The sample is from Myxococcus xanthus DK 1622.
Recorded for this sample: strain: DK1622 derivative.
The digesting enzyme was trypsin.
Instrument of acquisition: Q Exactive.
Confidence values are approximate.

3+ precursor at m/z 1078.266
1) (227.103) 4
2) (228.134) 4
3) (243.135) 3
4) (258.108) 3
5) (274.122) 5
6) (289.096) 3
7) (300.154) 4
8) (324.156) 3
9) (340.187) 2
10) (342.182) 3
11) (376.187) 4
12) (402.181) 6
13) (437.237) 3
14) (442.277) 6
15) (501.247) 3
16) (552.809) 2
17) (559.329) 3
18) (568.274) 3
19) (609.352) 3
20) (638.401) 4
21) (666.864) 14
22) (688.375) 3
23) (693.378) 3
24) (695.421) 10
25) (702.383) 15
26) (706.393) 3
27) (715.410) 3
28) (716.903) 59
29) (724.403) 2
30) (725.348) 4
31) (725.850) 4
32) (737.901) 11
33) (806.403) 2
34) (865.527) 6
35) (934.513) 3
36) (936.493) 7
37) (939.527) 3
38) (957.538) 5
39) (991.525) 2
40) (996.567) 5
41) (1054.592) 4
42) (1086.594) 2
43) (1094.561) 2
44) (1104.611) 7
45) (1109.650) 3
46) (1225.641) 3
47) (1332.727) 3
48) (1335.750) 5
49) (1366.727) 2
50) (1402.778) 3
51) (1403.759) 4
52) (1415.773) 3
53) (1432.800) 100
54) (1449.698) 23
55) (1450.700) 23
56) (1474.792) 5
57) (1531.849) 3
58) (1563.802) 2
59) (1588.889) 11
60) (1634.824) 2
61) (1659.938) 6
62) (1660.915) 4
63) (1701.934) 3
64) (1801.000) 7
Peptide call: ELGVKPLGYFIDAAVAGVPPEIMGIGPVPAVR, 0.99
Theoretical neutral mass: 3231.7730 Da | Backbone bonds with an ion: 19 of 31 | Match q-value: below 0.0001 | Taxon: Myxococcus xanthus
Annotated peaks: 1432.800 (y14), 716.903 (y14²⁺), 702.383 (b13²⁺), 666.864 (b12²⁺), 737.901 (b14²⁺), 1588.889 (y16), 695.421 (y7), 1801.000 (b18), 1104.611 (b10), 865.527 (y9), 442.277 (y4), 1659.938 (y17), 1335.750 (y13), 996.567 (y10), 957.538 (b9), 1474.792 (b14), 1403.759 (b13), 227.103 (internal PE), 376.187 (internal FID), 638.401 (y6), 300.154 (b3), 228.134 (internal VAG), 1332.727 (b12), 693.378 (b13-H2O²⁺), 1701.934 (b17), 1109.650 (y11), 437.237 (internal PPEI), 939.527 (b9-H2O), 324.156 (internal PPE), 609.352 (b11²⁺), 258.108 (internal DAA), 243.135 (b2), 1415.773 (y14-NH3), 1086.594 (b10-H2O), 552.809 (b10²⁺), 340.187 (internal PEI)